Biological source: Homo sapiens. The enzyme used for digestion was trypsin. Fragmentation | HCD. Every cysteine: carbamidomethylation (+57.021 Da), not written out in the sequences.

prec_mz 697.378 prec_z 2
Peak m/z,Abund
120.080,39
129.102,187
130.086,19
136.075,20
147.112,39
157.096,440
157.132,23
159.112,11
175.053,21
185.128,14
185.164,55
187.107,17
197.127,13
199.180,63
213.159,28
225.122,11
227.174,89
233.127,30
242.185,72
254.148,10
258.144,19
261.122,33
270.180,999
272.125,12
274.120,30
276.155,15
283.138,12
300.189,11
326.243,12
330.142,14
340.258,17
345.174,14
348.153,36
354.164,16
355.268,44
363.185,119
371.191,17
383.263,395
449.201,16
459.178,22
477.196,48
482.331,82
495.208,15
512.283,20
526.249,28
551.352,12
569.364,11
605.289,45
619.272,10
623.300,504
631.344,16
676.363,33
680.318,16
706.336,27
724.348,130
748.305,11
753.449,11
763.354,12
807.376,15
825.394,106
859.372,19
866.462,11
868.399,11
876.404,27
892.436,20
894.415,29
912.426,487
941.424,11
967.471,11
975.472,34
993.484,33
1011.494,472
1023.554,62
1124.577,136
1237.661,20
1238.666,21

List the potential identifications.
{"[Carbamyl]-LLIVSTTPYSEK": "almost certain, 99%"}

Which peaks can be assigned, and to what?
- b2, 270.180
- y5, 623.300
- y8, 912.426
- y9, 1011.494
- b1, 157.096
- b3, 383.263
- a1, 129.102
- y10, 1124.577
- y6, 724.348
- y3, 363.185
- y7, 825.394
- LI internal, 227.174
- b4, 482.331
- a2, 242.185
- LI-CO internal, 199.180
- IV-CO internal, 185.164
- PYSE internal, 477.196
- y5-H2O, 605.289
- a3, 355.268
- y1, 147.112
- PYS internal, 348.153
- PY internal, 261.122
- y9-H2O, 993.484
- PY-CO internal, 233.127
- y8-H2O, 894.415
- y4, 526.249
- IV internal, 213.159
- y6-H2O, 706.336
- y11 M+1, 1238.666
- immonium Y, 136.075
- y11, 1237.661
- y1-NH3, 130.086
- y2-H2O, 258.144
- VS internal, 187.107
- y6-NH3++, 354.164
- TPYS internal, 449.201
- y2, 276.155
- PYS-H2O internal, 330.142
- y3-H2O, 345.174
- b5-H2O, 551.352
- LIV internal, 326.243
- IVS internal, 300.189
- VS-CO internal, 159.112
- b5, 569.364
- b7-H2O, 753.449

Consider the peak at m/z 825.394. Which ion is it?
Identity of m/z 825.394: y7 - the last 7 residues (TTPYSEK), charge 1+.